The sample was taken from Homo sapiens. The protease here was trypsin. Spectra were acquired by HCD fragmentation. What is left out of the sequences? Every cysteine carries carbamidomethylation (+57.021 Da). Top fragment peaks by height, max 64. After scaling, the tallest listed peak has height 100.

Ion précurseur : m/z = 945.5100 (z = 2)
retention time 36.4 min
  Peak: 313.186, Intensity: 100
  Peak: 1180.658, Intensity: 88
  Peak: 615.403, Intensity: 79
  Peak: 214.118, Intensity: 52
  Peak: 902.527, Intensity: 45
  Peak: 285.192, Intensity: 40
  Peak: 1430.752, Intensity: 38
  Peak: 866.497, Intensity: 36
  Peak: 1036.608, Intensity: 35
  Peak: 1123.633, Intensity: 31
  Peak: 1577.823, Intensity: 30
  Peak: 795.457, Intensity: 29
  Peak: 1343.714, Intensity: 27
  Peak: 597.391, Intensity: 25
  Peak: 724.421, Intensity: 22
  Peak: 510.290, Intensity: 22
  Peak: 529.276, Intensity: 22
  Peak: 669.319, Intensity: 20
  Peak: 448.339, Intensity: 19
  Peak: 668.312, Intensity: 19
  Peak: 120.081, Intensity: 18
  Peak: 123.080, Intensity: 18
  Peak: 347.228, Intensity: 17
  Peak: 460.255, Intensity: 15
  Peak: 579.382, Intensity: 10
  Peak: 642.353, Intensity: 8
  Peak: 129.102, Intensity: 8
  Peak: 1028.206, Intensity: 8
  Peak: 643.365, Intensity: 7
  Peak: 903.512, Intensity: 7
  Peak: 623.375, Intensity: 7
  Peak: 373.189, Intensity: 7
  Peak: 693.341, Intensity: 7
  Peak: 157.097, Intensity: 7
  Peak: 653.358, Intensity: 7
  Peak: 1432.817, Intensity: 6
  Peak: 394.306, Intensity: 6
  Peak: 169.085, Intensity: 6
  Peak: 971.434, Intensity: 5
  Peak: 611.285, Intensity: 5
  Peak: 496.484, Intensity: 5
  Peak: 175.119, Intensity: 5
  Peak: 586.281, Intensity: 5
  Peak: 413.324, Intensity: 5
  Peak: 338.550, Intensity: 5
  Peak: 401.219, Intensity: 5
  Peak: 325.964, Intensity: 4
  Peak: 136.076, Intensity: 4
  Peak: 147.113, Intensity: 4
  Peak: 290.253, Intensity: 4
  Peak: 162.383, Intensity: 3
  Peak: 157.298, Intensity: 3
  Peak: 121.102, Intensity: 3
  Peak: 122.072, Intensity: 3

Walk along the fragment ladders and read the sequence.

At charge 2+, a precursor m/z of 945.5100 gives a neutral mass of 1889.005 Da.

Starting from water plus a proton (19.018), the y series reads from the C-terminus:
y1 147.113: +128.095 = K
y3 347.228: +200.115 = a gap, perhaps L/I + S, or T + V
y4 510.290: +163.062 = Y
y5 623.375: +113.085 = L/I
y6 724.421: +101.046 = T
y7 795.457: +71.036 = A
y8 866.497: +71.040 = A
y10 1036.608: +170.111 = a gap, perhaps A + V, or G + L/I
y11 1123.633: +87.025 = S
y12 1180.658: +57.025 = G
y13 1343.714: +163.056 = Y
y14 1430.752: +87.038 = S
y15 1577.823: +147.071 = F
Gap from the last y ion to MH+: 312.19 = perhaps R + R

b ions: N-terminus first, starting mass one proton (1.007):
b ion 157.097: +156.090 = a gap, perhaps R, or G + V
b ion 214.118: +57.021 = G
b ion 313.186: +99.068 = V
b ion 460.255: +147.069 = F

These steps get as far as (156.090 Da)GVFSYGS(170.111 Da)AATLY(200.115 Da)K, leaving the gaps open. L stands for leucine or isoleucine, which have the same mass.

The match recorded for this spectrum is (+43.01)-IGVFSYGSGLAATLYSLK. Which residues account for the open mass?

- (+43.01)-I: calculated 156.090, observed 156.090
- GL: calculated 170.106, observed 170.111
- SL: calculated 200.116, observed 200.115
Its calculated mass is 1888.993 Da, and the precursor gives 1889.005.

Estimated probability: 0.90
Fragment matches:
| m/z | ion |
|---|---|
| 147.113 | y1 |
| 347.228 | y3 |
| 510.290 | y4 |
| 623.375 | y5 |
| 724.421 | y6 |
| 795.457 | y7 |
| 866.497 | y8 |
| 1036.608 | y10 |
| 1123.633 | y11 |
| 1180.658 | y12 |
| 1343.714 | y13 |
| 1430.752 | y14 |
| 1577.823 | y15 |
| 157.097 | b1 |
| 214.118 | b2 |
| 313.186 | b3 |
| 460.255 | b4 |
| 529.276 | b5-H2O |
| 129.102 | a1 |
| 285.192 | a3 |
| 120.081 | imm F |
| 136.076 | imm Y |